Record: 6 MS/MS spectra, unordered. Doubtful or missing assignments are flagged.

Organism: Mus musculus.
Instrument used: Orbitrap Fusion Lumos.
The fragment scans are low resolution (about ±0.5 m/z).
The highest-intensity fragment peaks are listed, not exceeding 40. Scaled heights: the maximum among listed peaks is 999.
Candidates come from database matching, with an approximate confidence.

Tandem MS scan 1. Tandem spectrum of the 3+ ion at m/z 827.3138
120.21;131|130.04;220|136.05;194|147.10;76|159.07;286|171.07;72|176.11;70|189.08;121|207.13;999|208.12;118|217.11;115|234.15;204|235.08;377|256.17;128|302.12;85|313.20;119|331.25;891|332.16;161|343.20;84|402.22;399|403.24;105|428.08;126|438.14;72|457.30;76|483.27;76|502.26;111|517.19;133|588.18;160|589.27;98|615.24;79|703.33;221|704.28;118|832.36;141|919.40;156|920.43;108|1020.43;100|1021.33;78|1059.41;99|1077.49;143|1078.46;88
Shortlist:
1. SFFTDGS[Phospho]LDS[Phospho]WGTSEDADAPSK, probability 65%
2. SFFT[Phospho]DGS[Phospho]LDSWGTSEDADAPSK, probability 15%
3. SFFT[Phospho]DGSLDS[Phospho]WGTSEDADAPSK, probability 10%
Positional isomers that this scan does not fully resolve.
Interpreted peaks (top candidate): y1+ +K at 147.10; y2+ +S at 234.15; y3+ +P at 331.25; y4+ +A at 402.22; y5+ +D at 517.19; y6+ +A at 588.18; y7+ +D at 703.33; y8+ +E at 832.36; y9+ +S at 919.40; y10+ +T at 1020.43; y11+ +G at 1077.49; b2+ +SF at 235.08; b4+ +FT at 483.27; y1-NH3+ at 130.04; y3-H2O+ at 313.20; y11-H2O+ at 1059.41; a2+ at 207.13; b2-H2O+ or y2-NH3+ at 217.11; immonium F at 120.21; immonium W at 159.07; y4+ 13C at 403.24; y7+ 13C at 704.28; y9+ 13C at 920.43; y10+ 13C at 1021.33; y11+ 13C at 1078.46

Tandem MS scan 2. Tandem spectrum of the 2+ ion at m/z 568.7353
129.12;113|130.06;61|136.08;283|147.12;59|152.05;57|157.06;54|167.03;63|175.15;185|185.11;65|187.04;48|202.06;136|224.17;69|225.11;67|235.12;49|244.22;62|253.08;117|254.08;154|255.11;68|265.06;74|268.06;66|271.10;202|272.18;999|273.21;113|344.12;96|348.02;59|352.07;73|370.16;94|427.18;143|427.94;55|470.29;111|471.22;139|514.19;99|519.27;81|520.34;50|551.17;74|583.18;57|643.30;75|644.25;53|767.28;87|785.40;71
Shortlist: none found

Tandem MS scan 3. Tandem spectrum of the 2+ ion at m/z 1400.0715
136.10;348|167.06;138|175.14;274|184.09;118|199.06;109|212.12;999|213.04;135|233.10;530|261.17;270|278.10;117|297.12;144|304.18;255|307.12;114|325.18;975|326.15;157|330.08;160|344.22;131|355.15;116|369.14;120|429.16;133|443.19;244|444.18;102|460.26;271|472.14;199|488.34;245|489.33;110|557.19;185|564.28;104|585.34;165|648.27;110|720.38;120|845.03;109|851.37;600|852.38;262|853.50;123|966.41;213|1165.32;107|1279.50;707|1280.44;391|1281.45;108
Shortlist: not identified

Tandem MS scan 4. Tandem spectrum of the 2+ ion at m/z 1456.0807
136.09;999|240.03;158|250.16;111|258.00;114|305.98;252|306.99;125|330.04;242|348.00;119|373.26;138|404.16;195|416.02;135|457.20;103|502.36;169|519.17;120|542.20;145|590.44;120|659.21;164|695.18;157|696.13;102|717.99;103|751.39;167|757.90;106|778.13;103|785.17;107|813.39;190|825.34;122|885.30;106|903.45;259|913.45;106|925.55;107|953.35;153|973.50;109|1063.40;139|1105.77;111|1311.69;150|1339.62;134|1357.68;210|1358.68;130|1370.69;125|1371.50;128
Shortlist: unidentified

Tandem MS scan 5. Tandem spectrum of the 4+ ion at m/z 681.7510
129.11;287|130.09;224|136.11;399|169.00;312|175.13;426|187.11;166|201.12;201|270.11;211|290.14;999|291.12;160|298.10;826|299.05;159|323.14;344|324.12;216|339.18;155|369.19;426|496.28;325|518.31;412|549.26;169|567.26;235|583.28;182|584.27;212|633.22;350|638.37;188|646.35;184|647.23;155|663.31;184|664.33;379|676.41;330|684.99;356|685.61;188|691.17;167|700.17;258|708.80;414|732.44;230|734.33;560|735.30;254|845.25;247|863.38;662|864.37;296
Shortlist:
1. EGEAAGGDHET[Phospho]ESTS[Phospho]DKETDIDDR, probability 25%
2. EGEAAGGDHETES[Phospho]TS[Phospho]DKETDIDDR, probability 20%
3. EGEAAGGDHET[Phospho]ES[Phospho]TSDKETDIDDR, probability 15%
4. EGEAAGGDHET[Phospho]EST[Phospho]SDKETDIDDR, probability 15%
Positional isomers that this scan does not fully resolve.
Interpreted peaks (top candidate): y1+ +R at 175.13; y2+ +D at 290.14; y4+ +ID at 518.31; y5+ +D at 633.22; y6+ +T at 734.33; y7+ +E at 863.38; y8++ +K at 496.28; b2+ +EG at 187.11; b18+++ at 664.33; b3-H2O+ at 298.10; b4-H2O+ at 369.19; b12-H3PO4++ at 583.28; y6+ 13C at 735.30; y7+ 13C at 864.37

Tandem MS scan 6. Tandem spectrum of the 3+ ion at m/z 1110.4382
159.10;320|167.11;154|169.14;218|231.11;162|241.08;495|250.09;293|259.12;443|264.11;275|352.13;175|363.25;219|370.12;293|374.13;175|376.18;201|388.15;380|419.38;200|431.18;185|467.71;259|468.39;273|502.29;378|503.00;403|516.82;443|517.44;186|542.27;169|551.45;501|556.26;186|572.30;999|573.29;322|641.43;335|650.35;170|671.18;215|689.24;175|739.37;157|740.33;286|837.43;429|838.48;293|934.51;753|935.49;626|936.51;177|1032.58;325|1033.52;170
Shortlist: none found